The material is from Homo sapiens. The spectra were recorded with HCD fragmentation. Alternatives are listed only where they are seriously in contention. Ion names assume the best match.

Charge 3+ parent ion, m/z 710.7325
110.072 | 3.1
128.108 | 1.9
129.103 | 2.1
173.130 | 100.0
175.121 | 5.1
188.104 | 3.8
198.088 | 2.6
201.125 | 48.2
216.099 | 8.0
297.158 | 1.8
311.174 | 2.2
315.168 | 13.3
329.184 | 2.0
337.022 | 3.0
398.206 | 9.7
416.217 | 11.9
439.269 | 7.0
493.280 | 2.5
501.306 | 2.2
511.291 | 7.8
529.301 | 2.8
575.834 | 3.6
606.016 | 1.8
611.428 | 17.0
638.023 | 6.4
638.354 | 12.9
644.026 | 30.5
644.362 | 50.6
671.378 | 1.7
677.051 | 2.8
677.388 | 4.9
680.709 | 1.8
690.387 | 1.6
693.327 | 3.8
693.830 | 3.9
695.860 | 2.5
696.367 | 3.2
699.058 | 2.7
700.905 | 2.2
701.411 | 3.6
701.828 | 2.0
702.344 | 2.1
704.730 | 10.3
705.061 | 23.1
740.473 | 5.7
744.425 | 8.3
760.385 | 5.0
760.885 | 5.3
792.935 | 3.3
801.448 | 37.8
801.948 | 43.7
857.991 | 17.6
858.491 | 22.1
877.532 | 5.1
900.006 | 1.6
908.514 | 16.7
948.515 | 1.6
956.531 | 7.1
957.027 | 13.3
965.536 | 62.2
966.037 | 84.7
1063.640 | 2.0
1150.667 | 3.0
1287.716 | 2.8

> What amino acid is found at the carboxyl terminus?
It is arginine (R).

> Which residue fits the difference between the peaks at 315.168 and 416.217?
gap=101.049; residue=threonine (T); residue mass=101.048

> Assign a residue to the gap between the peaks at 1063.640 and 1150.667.
The gap amounts to 87.027; the matching residue is serine (S) at residue mass 87.032.

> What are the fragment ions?
110.07 immonium H, 173.13 a(2)+, 175.12 y(1)+, 188.10 NT-CO internal, 198.09 NT-H2O internal, 201.13 b(2)+, 216.10 NT internal, 297.16 b(3)-H2O+, 311.17 NTI-H2O internal, 315.17 b(3)+, 329.18 NTI internal, 398.21 b(4)-H2O+, 416.22 b(4)+, 439.27 y(7)++, 501.31 a(5)+, 511.29 b(5)-H2O+, 529.30 b(5)+, 575.83 y(10)++, 611.43 y(5)+, 644.03 y(17)+++, 644.36 y(11)++, 677.05 y(18)+++, 677.39 y(18)+++ iso1, 695.86 b(13)++, 696.37 b(13)++ iso1, 700.91 y(12)++, 701.41 y(12)++ iso1, 704.73 parent-H2O+++, 705.06 parent-NH3+++, 740.47 y(6)+, 744.43 y(13)++, 760.39 b(14)++, 760.89 b(14)++ iso1, 792.94 y(14)-NH3++, 801.45 y(14)++, 801.95 y(14)++ iso1, 857.99 y(15)++, 858.49 y(15)++ iso1, 877.53 y(7)+, 900.01 y(16)-NH3++, 908.51 y(16)++, 956.53 y(17)-H2O++, 957.03 y(17)-NH3++, 965.54 y(17)++, 966.04 y(17)++ iso1, 1063.64 y(9)+, 1150.67 y(10)+, 1287.72 y(11)+

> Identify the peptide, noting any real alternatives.
TVNTINSIHSSVHEPLLIR (near certain, 99%)